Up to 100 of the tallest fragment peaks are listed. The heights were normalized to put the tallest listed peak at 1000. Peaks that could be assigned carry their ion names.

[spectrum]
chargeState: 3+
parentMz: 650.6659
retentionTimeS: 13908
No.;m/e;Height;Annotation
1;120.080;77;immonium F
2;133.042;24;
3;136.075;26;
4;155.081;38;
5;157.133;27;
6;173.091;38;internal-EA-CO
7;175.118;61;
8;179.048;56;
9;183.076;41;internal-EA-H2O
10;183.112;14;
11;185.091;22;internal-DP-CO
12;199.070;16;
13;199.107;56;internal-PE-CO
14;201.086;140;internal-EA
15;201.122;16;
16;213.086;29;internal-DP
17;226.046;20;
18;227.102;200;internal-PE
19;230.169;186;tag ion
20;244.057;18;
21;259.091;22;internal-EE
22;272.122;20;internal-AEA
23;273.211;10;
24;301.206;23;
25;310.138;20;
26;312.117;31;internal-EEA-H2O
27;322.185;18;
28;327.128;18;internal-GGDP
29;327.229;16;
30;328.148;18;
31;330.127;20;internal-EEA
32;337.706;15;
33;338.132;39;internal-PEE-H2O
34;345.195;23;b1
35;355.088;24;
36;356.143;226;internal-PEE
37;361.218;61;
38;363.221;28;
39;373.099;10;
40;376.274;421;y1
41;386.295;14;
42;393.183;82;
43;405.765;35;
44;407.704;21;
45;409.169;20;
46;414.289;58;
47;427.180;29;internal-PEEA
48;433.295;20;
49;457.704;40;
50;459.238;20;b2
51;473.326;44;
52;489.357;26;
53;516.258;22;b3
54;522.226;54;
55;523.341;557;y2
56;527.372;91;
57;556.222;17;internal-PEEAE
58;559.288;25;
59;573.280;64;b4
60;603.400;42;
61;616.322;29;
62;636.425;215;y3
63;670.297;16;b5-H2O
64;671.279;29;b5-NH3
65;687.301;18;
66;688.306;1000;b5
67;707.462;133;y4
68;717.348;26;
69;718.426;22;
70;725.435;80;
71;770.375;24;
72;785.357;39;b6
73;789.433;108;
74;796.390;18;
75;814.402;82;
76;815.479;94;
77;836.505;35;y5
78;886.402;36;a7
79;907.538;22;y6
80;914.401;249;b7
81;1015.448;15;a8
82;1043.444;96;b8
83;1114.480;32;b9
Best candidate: [+229.1629]-DNGGDPEEAEALFK[+229.1629]
Est. probability: 0.99
Modifications: a TMT 6/10/11-plex tag on the N-terminus and a TMT 6/10/11-plex tag on K14 | Theoretical neutral mass: 1948.9784 Da | Error: -1.3 ppm | Matched intensity: 72% | Backbone bonds with an ion: 13 of 13 | Protein match: Uncharacterized protein (CHLRE_03g156700v5, A0A2K3DW27) | Residues: 972-985 | Organism: Chlamydomonas reinhardtii | Neutral mass: 1948.976 Da | Residues the ladder does not order: none

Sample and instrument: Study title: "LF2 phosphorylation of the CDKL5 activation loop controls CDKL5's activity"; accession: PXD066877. Biological source: Chlamydomonas reinhardtii. Sample details: method: TMT 6-plex, Q Exactive Plus. Cleavage enzyme: trypsin. Ion dissociation was performed by HCD.